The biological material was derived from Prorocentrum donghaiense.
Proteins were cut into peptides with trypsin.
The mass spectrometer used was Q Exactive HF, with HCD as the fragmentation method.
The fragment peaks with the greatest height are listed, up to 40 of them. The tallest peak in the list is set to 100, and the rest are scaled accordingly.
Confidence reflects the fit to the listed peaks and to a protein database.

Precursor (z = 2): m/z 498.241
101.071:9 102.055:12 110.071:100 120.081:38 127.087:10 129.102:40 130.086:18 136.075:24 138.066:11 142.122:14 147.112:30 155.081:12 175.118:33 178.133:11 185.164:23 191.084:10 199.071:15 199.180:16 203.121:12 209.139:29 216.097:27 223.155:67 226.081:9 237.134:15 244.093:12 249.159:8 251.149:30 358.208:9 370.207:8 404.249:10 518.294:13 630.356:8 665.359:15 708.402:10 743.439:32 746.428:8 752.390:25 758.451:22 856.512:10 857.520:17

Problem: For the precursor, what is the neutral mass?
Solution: The value is 994.467 Da, the product of (m/z − 1.00728) and 2.

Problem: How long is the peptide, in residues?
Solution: 9 amino acid residues.

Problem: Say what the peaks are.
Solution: 147.112: y1, 404.249: y4, 518.294: y5, 665.359: y6, 752.390: y7, 244.093: b2, 129.102: y1-H2O, 130.086: y1-NH3, 226.081: b2-H2O, 216.097: a2, 102.055: immonium E, 120.081: immonium F

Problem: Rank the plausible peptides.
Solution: NESFNSGLK
Probability correct: 0.99
Next best: none found